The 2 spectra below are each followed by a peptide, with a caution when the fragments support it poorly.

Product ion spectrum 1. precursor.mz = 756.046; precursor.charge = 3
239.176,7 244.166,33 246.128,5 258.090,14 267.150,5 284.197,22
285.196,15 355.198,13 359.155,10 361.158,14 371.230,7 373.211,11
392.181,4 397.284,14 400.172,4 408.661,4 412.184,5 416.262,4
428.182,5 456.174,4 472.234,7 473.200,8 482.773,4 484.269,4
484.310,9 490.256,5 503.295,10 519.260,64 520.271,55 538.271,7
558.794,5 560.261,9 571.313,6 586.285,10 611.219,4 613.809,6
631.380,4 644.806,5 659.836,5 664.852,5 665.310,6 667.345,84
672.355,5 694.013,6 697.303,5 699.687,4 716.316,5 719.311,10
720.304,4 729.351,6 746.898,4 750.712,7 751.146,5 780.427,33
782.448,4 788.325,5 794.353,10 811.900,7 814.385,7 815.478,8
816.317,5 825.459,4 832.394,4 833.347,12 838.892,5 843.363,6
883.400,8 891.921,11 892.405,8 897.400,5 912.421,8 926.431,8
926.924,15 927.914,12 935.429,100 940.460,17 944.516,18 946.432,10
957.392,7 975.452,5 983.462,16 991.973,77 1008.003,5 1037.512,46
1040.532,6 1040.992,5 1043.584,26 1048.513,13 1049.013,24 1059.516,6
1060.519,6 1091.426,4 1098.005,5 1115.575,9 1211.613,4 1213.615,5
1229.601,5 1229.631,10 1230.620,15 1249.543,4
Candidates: {"GLLISC[Carbamidomethyl]IKDDNPC[Carbamidomethyl]IFFEPK": 0.80, "GLLLSC[Carbamidomethyl]IKDDNPC[Carbamidomethyl]IFFEPK": 0.20}
The I/L forms fit the peaks equally well.
Peak identities for the first candidate:
  935.429 y15 2+
  667.345 y5
  991.973 y16 2+
  519.260 y8 2+
  520.271 y4
  1037.512 y8
  244.166 y2
  780.427 y6
  1049.013 y17 2+ isotope
  284.197 b3
  940.460 y7
  983.462 y16-NH3 2+
  926.924 y15-NH3 2+
  397.284 b4
  258.090 int. PC[Carbamidomethyl]
  355.198 y3-H2O
  1048.513 y17 2+
  891.921 y14 2+
  373.211 y3
  1229.631 b11
  359.155 int. KDD
  794.353 int. PC[Carbamidomethyl]IFFE
  484.310 b5
  1115.575 b10
  883.400 y14-NH3 2+
  926.431 y15-H2O 2+
  473.200 int. KDDN
  811.900 y13 2+
  1060.519 b18 2+
  665.310 int. PC[Carbamidomethyl]IFF
  1211.613 b11-H2O
  1249.543 y10-NH3

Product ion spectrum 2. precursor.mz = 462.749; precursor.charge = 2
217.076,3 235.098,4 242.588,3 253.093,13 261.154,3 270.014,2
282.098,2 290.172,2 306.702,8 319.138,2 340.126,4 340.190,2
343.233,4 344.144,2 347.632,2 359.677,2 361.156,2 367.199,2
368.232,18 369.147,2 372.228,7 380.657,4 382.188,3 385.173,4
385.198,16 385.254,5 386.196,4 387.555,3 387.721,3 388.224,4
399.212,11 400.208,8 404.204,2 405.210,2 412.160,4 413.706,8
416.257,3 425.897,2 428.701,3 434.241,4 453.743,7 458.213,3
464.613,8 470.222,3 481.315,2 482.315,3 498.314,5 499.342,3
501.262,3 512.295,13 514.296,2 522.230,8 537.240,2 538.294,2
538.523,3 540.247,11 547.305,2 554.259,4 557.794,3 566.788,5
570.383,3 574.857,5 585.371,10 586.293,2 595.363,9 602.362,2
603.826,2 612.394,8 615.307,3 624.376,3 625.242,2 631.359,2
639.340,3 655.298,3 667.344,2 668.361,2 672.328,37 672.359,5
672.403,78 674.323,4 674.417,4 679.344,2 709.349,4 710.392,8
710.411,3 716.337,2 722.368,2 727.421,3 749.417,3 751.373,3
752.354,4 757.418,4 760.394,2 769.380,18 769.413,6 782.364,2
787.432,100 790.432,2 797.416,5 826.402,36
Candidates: {"HDSSLPIR": 0.80}
Peak identities:
  787.432 y7
  672.403 y6
  368.232 y3-NH3
  253.093 b2
  540.247 b5
  585.371 y5
  522.230 b5-H2O
  453.743 precursor-H2O 2+
  769.413 y7-H2O
  385.254 y3
  340.126 b3
  481.315 y4-NH3

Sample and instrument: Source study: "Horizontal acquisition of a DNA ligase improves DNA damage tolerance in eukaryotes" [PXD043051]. Organism of origin: Adineta vaga. The proteins had been digested by trypsin. The mass spectrometer used for acquisition was timsTOF Pro.